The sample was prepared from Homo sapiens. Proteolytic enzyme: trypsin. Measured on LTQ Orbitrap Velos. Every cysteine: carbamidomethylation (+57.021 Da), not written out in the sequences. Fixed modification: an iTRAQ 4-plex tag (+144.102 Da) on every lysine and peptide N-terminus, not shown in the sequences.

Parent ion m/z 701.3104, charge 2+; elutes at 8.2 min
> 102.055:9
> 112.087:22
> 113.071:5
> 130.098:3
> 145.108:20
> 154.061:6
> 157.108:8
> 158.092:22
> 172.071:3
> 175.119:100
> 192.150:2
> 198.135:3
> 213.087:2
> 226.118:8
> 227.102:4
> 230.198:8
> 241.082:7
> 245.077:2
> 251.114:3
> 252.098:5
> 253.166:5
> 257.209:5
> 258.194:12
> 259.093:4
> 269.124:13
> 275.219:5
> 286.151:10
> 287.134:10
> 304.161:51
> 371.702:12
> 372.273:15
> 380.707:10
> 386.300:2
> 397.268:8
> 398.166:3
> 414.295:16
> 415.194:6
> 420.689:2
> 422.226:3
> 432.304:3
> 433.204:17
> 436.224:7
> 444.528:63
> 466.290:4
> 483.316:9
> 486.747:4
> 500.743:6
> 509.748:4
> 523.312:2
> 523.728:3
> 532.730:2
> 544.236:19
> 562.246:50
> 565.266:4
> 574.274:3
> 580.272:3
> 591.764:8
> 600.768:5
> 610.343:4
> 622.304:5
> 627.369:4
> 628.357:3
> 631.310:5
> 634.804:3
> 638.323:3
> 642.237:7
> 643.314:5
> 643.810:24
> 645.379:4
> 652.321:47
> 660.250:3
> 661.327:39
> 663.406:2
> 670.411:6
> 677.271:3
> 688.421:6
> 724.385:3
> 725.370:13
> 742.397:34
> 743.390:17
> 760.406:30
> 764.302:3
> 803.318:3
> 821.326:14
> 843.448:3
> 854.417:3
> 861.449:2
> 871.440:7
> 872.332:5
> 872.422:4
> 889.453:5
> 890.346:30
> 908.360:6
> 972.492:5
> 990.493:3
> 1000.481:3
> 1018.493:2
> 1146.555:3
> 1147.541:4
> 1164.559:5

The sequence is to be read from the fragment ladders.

With m/z 701.3104 and charge 2+, the precursor has a neutral mass of 1400.606 Da.

y series | from C-terminus | start H2O + H+ (19.018):
y1 175.119: +156.101 = R
y2 304.161: +129.042 = E
y3 433.204: +129.043 = E
y4 562.246: +129.042 = E
y5 677.271: +115.025 = D
y6 764.302: +87.031 = S
y7 821.326: +57.024 = G
Subtract the last y ion from the whole peptide (MH+): 580.29 = residues left unassigned

In the b series, reading runs from the N-terminus and begins at a proton (1.007):
b1 258.194: +257.187 = L/I with the terminal +144.10
b2 414.295: +156.101 = R

The complement of y 821.326 lies 167.00 from b 414.295: S(+79.97)

Answer: the peptide is LRS[Phospho]GSDEEER, with calculated mass 1400.605 Da. Caveat: nothing in these steps tells L from I.

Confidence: near certain
Matched peaks:
* 102.055 = imm(E)
* 112.087 = imm(R-17)
* 145.108 = tag ion
* 157.108 = y1-18
* 158.092 = y1-17
* 175.119 = y1
* 230.198 = a1
* 241.082 = EE-18 internal
* 245.077 = DE internal
* 258.194 = b1
* 259.093 = EE internal
* 286.151 = y2-18
* 287.134 = y2-17
* 304.161 = y2
* 371.702 = b6-98^2
* 386.300 = a2
* 397.268 = b2-17
* 414.295 = b2
* 415.194 = y3-18
* 420.689 = b6^2
* 433.204 = y3
* 436.224 = b7-98^2
* 483.316 = b3-98
* 500.743 = b8-98^2
* 523.728 = y9-98^2
* 544.236 = y4-18
* 562.246 = y4
* 565.266 = b9-98^2
* 627.369 = b5-98
* 652.321 = prec-98^2
* 660.250 = y5-17
* 677.271 = y5
* 742.397 = b6-98
* 743.390 = b6-98 M+1
* 764.302 = y6
* 803.318 = y7-18
* 821.326 = y7
* 871.440 = b7-98
* 890.346 = y8-98
* 1000.481 = b8-98